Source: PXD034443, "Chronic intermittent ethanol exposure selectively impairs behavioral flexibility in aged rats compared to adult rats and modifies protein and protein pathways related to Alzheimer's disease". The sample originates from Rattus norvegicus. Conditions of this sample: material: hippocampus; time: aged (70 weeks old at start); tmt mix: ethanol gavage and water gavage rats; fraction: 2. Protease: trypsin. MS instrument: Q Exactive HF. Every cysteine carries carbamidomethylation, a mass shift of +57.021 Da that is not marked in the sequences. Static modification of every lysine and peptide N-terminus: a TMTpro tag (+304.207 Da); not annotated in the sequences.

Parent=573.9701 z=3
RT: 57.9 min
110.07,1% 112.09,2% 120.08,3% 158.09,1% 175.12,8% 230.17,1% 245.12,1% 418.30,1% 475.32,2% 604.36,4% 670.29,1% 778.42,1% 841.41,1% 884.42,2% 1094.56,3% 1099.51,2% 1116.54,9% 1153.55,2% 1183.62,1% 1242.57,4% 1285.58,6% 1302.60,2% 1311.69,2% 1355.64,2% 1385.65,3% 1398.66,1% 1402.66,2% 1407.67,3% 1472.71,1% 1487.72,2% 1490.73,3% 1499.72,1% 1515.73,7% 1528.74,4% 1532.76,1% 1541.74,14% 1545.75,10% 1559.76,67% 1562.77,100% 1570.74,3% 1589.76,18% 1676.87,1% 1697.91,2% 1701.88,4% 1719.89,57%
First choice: LGESQTLQQFSR with a sodium ion in place of a proton (+21.982 Da); the site is not settled 40%
Measured neutral mass: 1718.888 Da
Interpreted peaks:
R-NH3 immonium	112.09
F immonium	120.08
y1-NH3	158.09
y1	175.12
y2-NH3	245.12
b1	418.30
b2	475.32
y6	778.42
y9	1094.56
b8	1183.62
y11-NH3	1285.58
y11	1302.60
b9	1311.69
b11-NH3	1528.74
prec	1719.89